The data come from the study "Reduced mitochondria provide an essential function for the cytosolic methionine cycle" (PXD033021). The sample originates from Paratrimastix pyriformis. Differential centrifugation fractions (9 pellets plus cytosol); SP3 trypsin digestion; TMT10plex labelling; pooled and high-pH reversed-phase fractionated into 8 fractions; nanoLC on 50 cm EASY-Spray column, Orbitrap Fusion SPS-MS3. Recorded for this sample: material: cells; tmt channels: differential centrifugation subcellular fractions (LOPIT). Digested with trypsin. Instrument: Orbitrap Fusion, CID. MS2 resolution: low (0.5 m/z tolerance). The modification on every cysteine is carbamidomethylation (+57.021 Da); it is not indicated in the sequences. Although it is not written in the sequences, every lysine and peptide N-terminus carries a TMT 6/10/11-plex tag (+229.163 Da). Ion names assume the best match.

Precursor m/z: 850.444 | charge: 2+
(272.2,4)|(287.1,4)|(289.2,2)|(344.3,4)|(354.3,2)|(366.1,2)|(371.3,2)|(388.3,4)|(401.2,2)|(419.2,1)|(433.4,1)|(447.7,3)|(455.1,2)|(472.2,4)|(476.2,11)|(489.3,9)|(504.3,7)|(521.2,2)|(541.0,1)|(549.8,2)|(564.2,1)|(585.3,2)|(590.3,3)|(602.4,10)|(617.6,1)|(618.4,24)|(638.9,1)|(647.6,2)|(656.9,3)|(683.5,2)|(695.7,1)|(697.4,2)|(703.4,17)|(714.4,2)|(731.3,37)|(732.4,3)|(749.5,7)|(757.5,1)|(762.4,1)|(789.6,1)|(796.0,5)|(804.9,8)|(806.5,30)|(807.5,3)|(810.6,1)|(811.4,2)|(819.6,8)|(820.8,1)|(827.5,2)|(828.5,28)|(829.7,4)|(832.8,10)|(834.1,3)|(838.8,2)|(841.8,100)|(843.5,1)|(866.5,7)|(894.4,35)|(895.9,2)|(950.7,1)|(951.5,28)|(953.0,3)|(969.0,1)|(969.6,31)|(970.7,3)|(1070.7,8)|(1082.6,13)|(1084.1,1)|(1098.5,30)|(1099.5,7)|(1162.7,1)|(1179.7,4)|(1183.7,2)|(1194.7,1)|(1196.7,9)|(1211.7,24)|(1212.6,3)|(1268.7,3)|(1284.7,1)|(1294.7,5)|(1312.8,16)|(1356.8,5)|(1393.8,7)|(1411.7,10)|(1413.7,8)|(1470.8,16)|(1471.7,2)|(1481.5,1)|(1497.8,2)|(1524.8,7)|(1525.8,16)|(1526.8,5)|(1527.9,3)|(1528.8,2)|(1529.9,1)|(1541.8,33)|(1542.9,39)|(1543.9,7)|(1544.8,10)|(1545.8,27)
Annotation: 272.2 = y2-NH3 | 287.1 = b1 | 289.2 = y2 | 344.3 = b2 | 371.3 = y3-NH3 | 388.3 = y3 | 472.2 = y4-NH3 | 476.2 = a3 | 489.3 = y4 | 504.3 = b3 | 585.3 = y5-NH3 | 590.3 = a4 | 602.4 = y5 | 618.4 = b4 | 703.4 = a5 | 731.3 = b5 | 749.5 = y6 | 806.5 = y7 | 807.5 = y7 isotope | 841.8 = precursor-H2O^2+ | 866.5 = a6 | 894.4 = b6 | 951.5 = b7 | 969.6 = y8 | 970.7 = y8 isotope | 1082.6 = y9 | 1098.5 = b8 | 1099.5 = b8 isotope | 1179.7 = y10-NH3 | 1183.7 = a9 | 1196.7 = y10 | 1211.7 = b9 | 1212.6 = b9 isotope | 1294.7 = b10-H2O | 1312.8 = b10 | 1356.8 = y11 | 1393.8 = b11-H2O | 1411.7 = b11 | 1413.7 = y12 | 1525.8 = b12 | 1526.8 = b12 isotope
Possible identities:
- GGCNLYGFLTVNR, probability 99%
Modifications: only the fixed ones; Formula: C72[13C]4H119N20[15N]O21S; Matched intensity: 66%; Source protein: Endoplasmic reticulum-Golgi intermediate compartment protein 3 (PAPYR_286, A0ABQ8UZP4); Measured neutral mass: 1698.873 Da